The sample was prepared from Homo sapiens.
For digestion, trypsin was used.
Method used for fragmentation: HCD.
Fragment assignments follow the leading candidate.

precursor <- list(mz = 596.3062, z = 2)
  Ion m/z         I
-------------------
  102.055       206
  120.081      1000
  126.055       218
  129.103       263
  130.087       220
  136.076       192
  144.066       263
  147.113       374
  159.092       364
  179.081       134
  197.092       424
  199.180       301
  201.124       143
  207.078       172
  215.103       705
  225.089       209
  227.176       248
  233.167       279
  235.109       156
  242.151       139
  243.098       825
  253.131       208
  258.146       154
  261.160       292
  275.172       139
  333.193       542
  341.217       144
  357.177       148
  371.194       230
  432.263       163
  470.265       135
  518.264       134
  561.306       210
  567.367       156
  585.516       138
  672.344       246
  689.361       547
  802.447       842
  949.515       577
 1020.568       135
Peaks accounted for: immonium E 102.055; immonium F 120.081; y1-H2O 129.103; y1-NH3 130.087; a1 144.066; y1 147.113; immonium W 159.092; a2 215.103; b2-H2O 225.089; internal FL-CO 233.167; internal LQ 242.151; b2 243.098; internal FL 261.160; y2 333.193; internal QEV 357.177; internal LQE 371.194; y3 432.263; internal LQEV 470.265; internal FLQE 518.264; y4 561.306; y5-NH3 672.344; y5 689.361; y6 802.447; y7 949.515; y8 1020.568
Interpretation: (ac)-EAFLQEVWK
Reliability: 99%
Modified residues: acetylation on the N-terminus
Monoisotopic mass: 1190.5972 Da
Error: +0.6 ppm
Bonds covered: 8 of 8
Source protein: Valine--tRNA ligase (VARS1, P26640)
Position in protein: 410-418
Protein's organism: Homo sapiens
Order taken from the database: none